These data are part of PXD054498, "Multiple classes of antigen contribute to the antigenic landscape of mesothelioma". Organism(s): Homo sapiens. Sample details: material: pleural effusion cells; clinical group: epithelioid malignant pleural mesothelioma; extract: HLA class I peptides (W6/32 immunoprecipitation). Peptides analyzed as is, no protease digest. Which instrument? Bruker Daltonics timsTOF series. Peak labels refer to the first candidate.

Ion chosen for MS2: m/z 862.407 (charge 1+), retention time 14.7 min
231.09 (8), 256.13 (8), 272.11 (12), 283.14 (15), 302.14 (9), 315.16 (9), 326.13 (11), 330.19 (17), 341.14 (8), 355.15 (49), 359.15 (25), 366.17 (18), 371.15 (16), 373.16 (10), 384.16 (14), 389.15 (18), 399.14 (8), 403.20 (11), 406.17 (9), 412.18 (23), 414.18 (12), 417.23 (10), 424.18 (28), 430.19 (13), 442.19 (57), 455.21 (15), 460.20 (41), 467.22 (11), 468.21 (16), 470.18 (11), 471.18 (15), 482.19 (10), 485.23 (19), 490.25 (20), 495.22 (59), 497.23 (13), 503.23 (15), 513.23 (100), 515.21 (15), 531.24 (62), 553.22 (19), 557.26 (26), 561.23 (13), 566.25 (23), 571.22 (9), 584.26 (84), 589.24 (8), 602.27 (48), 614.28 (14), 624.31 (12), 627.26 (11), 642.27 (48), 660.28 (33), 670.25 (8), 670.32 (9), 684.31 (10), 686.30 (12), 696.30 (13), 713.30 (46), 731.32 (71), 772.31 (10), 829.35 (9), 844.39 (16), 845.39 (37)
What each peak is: 490.25: y5, 373.16: b4, 430.19: b5 +G, 531.24: b6 +T, 602.27: b7 +A, 731.32: b8 +E, 355.15: b4-H2O, 412.18: b5-H2O, 513.23: b6-H2O, 584.26: b7-H2O, 713.30: b8-H2O, 503.23: a6, 844.39: parent-H2O, 845.39: parent-NH3, 302.14: int TAE, 359.15: int GTAE
Sequences that fit:
1) PTSSGTAEL, leaning, 70%
2) AATESAAEL, doubtful, 20%
The evidence is split between these peptides.
Measured neutral mass: 861.400 Da